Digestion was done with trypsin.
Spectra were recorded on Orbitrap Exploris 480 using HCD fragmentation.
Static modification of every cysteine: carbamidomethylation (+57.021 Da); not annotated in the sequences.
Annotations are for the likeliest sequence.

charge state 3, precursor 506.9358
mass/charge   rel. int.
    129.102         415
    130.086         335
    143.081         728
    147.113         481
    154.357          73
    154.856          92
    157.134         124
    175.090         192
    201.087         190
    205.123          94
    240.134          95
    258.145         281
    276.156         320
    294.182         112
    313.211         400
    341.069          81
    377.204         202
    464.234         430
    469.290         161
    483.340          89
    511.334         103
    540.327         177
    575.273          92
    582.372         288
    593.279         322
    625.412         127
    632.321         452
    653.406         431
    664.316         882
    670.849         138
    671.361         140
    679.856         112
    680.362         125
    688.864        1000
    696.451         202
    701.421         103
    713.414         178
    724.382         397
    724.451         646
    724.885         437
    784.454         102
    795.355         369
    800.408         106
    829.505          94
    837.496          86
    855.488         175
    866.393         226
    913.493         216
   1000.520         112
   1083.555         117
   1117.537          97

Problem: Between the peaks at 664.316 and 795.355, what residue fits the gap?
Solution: The gap equals 131.039 and corresponds to methionine (M), which has a residue mass of 131.040.

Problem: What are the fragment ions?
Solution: 147.113 y1, 276.156 y2, 377.204 y3, 464.234 y4, 593.279 y5, 664.316 y6, 795.355 y7, 866.393 y8, 632.321 y12++, 688.864 y13++, 724.382 y14++, 143.081 b2, 469.290 b5, 540.327 b6, 653.406 b7, 724.451 b8, 855.488 b9, 129.102 y1-H2O, 130.086 y1-NH3, 258.145 y2-H2O, 575.273 y5-H2O, 679.856 y13-H2O++, 625.412 a7, 696.451 a8, 201.087 int. AE, 680.362 y13-H2O++ isotope, 724.885 y14++ isotope

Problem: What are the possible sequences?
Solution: AALGRALAMAESTEK
Estimated probability: 99%

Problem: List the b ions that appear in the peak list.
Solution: b2, b5, b6, b7, b8 and b9.

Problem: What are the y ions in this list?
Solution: y1, y2, y3, y4, y5, y6, y7, y8, y12, y13 and y14.

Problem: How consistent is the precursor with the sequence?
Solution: The m/z should be 506.9363 in theory, so the error is -1.1 ppm.